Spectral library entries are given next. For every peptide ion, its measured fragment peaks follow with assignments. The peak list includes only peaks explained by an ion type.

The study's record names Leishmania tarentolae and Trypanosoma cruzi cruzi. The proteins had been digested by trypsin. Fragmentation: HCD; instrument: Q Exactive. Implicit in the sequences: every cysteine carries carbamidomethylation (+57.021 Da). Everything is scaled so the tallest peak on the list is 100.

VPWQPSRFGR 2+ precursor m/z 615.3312
112.087 11 imm R-NH3
120.081 7 imm F
157.109 5 y1-H2O
159.092 28 imm W
169.134 34 a2
175.119 32 y1
197.129 34 b2
232.140 4 y2
256.145 16 int. PW-CO
284.139 40 int. PW
315.146 8 int. WQ
360.200 5 y6++
379.209 9 y3
383.209 14 b3
412.198 35 int. PWQ
424.230 8 y7++
511.267 16 b4
517.271 14 y8++
557.284 20 y9-NH3++
565.797 100 y9++
606.325 19 parent-H2O++
606.822 35 parent-NH3++
702.370 54 y6-NH3
719.395 39 y6
830.428 21 y7-NH3
847.452 13 y7
1016.508 17 y8-NH3
1033.537 15 y8
1055.552 10 b9
Estimated confidence: firm, 99%

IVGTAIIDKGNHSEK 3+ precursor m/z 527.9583
110.072 4 imm H
129.102 12 y1-H2O
130.086 3 y1-NH3
131.081 3 int. GT-CO
141.066 5 int. GT-H2O
147.113 8 y1
159.077 3 int. GT
173.092 3 y3-H2O++
185.165 100 a2
212.103 29 int. GTA-H2O
213.160 25 b2
230.114 14 int. GTA
244.130 2 int. DK
258.145 5 y2-H2O
276.155 3 y2
286.175 2 int. TAI
343.198 15 int. GTAI
363.188 9 y3
442.265 4 b5
456.283 3 b9++
500.246 3 y4
671.311 10 y6
685.356 4 y13++
799.408 10 y7
897.412 2 y8-NH3
914.434 17 y8
1009.515 3 y9-H2O
1010.491 3 y9-NH3
1027.521 19 y9
1140.606 3 y10
Estimated confidence: firm, 99%

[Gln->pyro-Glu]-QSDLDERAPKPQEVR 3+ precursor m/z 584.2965
158.092 11 y1-NH3
171.077 4 a2
175.119 38 y1
181.061 4 b2-H2O
201.124 10 int. DL-CO
226.119 10 int. PQ
226.154 32 int. PK
229.117 5 int. DL
257.162 4 y2-NH3
274.188 41 y2
314.099 12 b3
314.675 10 y5++
355.160 11 int. PQE
401.179 5 int. DER
403.231 10 y3
453.294 6 int. RAPK
531.290 24 y4
605.345 4 y10++
628.341 100 y5
662.849 5 y11++
756.440 6 y6
827.351 18 b7
853.497 6 y7
870.398 7 a8
898.391 24 b8
1123.543 20 b10
Estimated confidence: firm, 99%

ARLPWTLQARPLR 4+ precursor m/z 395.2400
112.087 6 imm R-NH3
158.093 3 y1-NH3
159.091 35 imm W
175.119 40 y1
187.144 37 int. TL-CO
211.119 45 b2-NH3
215.139 9 int. TL
228.145 55 b2
242.150 5 int. LQ
256.145 7 int. PW-CO
284.140 7 int. PW
313.234 27 a3
341.229 100 b3
368.228 5 y3-NH3
370.728 4 y6++
385.254 23 y3
427.270 13 y7++
438.282 10 b4
477.795 40 y8++
570.836 4 y9++
571.336 4 y9++ 13C
595.367 18 y5-NH3
596.362 19 a5
624.363 12 b5
707.398 7 b6-H2O
723.426 11 y6-NH3
725.414 4 b6
Estimated confidence: firm, 99%